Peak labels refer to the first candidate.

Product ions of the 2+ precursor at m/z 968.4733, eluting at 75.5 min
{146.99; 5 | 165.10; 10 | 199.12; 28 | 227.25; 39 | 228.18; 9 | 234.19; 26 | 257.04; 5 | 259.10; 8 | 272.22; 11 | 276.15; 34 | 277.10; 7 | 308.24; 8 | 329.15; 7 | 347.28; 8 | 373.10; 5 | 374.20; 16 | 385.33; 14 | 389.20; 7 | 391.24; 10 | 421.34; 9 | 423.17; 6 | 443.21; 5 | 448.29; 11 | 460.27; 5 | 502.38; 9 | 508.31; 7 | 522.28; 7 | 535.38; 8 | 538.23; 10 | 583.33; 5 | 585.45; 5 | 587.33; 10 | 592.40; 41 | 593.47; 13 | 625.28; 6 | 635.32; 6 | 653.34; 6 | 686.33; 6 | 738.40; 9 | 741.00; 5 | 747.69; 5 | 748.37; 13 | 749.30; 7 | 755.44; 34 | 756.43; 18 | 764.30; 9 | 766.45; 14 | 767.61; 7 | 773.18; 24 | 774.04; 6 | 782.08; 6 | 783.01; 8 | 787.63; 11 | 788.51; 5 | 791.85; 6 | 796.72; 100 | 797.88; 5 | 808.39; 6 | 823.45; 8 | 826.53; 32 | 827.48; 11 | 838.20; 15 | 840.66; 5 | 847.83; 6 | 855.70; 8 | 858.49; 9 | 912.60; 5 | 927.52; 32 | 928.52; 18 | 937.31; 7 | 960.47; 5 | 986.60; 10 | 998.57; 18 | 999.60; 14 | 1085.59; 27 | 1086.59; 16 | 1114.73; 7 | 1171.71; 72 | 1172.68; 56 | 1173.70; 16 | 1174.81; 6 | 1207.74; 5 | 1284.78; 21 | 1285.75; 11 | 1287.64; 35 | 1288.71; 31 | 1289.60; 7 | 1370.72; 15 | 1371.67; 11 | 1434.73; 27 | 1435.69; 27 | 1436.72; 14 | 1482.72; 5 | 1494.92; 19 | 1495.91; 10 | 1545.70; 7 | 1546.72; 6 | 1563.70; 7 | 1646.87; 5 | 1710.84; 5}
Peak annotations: y2 234.19, y3 347.28, y4 448.29, y5 535.38, y6 592.40, y7 755.44, y8 826.53, y9 927.52, y10 998.57, y11 1085.59, y13 1287.64, y14 1434.73, y15++ 782.08, b2 227.25, b3 374.20, b4 502.38, b6 764.30, y7-NH3 738.40, y8-H2O 808.39, y13-H2O++ 635.32, y15-NH3 1545.70, a2 199.12, a7 823.45, y6 13C 593.47, y7 13C 756.43, y8 13C 827.48, y9 13C 928.52, y10 13C 999.60, y11 13C 1086.59, y13 13C 1288.71, y14 13C 1435.69, y15-NH3 13C 1546.72
Best candidate: LLFQM[+15.9949]DSSATAYGSTISK
Conf.: 99%
Precursor error: +1.3 ppm | Share of listed intensity explained: 42% | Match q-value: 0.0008 | Measured neutral mass: 1934.932 Da | Order not shown by the fragments: S17-K18

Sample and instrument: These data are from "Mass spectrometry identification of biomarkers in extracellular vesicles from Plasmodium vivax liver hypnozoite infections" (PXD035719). The sample: material: plasma extracellular vesicles. Digestion of the proteins employed trypsin. Fragmentation was carried out by HCD, with Orbitrap Fusion Lumos as the instrument. Low-resolution MS/MS; allow 0.5 m/z on fragment masses.